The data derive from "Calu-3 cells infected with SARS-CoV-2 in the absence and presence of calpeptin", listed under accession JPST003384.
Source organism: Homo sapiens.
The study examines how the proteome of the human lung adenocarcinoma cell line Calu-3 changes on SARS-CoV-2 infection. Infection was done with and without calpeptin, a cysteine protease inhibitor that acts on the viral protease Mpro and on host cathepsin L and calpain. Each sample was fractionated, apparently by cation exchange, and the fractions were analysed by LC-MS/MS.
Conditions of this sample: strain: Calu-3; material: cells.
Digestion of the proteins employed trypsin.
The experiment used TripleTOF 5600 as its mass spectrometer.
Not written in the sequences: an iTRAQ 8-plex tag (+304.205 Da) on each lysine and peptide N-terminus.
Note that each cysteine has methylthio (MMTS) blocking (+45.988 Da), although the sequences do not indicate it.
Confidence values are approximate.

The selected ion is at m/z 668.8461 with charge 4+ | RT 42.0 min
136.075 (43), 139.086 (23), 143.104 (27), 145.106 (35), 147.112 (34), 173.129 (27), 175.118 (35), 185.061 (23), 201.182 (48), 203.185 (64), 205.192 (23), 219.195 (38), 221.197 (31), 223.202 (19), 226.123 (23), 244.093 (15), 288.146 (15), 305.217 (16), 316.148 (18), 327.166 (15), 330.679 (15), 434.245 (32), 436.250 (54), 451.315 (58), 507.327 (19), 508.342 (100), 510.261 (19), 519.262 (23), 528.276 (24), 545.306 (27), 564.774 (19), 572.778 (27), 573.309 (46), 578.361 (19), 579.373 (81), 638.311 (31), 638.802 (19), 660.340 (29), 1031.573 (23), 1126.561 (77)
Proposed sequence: MHSPQTSAMLFTVDNEAGK (90%)
Modified residues: only the fixed ones
Elemental formula: C101[13C]14H186N30[15N]2O36S2
Monoisotopic mass: 2671.3559 Da
Precursor mass error: -0.2 ppm
Backbone bonds with an ion: 6 of 18
Residues the ladder does not order: P4-M9, L10-E16, A17-G18
Labelled peaks:
136.075 43 n/a
139.086 23 n/a
143.104 27 n/a
145.106 35 n/a
147.112 34 n/a
173.129 27 n/a
175.118 35 n/a
185.061 23 n/a
201.182 48 n/a
203.185 64 n/a
205.192 23 n/a
219.195 38 n/a
221.197 31 n/a
223.202 19 n/a
226.123 23 n/a
244.093 15 internal-NE
288.146 15 n/a
305.217 16 n/a
316.148 18 internal-TVD
327.166 15 internal-PQT
330.679 15 n/a
434.245 32 n/a
436.250 54 b1+
451.315 58 y1+
507.327 19 n/a
508.342 100 n/a
510.261 19 y7-NH3++
519.262 23 n/a
528.276 24 n/a
545.306 27 n/a
564.774 19 n/a
572.778 27 n/a
573.309 46 b2+
578.361 19 n/a
579.373 81 y3+
638.311 31 b9++
638.802 19 n/a
660.340 29 b3+
1031.573 23 n/a
1126.561 77 b8-H2O+